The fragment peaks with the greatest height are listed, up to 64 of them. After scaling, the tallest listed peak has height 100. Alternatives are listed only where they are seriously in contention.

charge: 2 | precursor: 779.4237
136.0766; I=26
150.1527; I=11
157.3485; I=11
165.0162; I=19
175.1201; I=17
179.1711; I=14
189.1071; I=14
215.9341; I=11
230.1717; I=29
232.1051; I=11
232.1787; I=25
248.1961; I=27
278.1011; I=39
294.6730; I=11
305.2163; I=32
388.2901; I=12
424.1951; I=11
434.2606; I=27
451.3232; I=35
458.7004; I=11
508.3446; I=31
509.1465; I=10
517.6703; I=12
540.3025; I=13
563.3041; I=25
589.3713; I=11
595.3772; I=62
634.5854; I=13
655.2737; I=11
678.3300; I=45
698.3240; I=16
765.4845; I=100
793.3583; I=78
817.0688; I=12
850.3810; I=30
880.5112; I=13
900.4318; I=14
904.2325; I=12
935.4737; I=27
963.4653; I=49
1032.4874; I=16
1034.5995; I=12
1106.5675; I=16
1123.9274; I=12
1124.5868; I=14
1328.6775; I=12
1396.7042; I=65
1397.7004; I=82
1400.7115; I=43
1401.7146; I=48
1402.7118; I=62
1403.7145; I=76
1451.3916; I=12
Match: (tmtpro)-EEDDGLSGK(tmtpro)
Reliability: 99%
Lower-ranked matches: none found
Modified residues: a TMTpro tag on the N-terminus and a TMTpro tag on K9 | Formula: C53[13C]14H110N12[15N]4O25 | Theoretical neutral mass: 1556.8179 Da | Precursor error: +9.6 ppm | Intensity explained: 41% | Cleavages seen: 8 of 8 | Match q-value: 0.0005 | Protein match: Arginine-glutamic acid dipeptide repeats protein (Rere, Q80TZ9) | Residues: 561-569 | Taxon: Mus musculus
Annotated peaks:
451.32,y1
508.34,y2
595.38,y3
765.48,y5
880.51,y6
1124.59,y8
434.26,b1
563.30,b2
678.33,b3
793.36,b4
850.38,b5
963.47,b6
1106.57,y8-H2O
1032.49,b7-H2O
935.47,a6
305.22,cleaved tag

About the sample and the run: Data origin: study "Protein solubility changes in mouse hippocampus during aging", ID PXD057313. The sample derives from Mus musculus. Recorded for this sample: run type: fraction series; material: hippocampus; fraction: 15. Cleavage enzyme: trypsin. Instrument used: Orbitrap Exploris 480. Fragmentation used: HCD.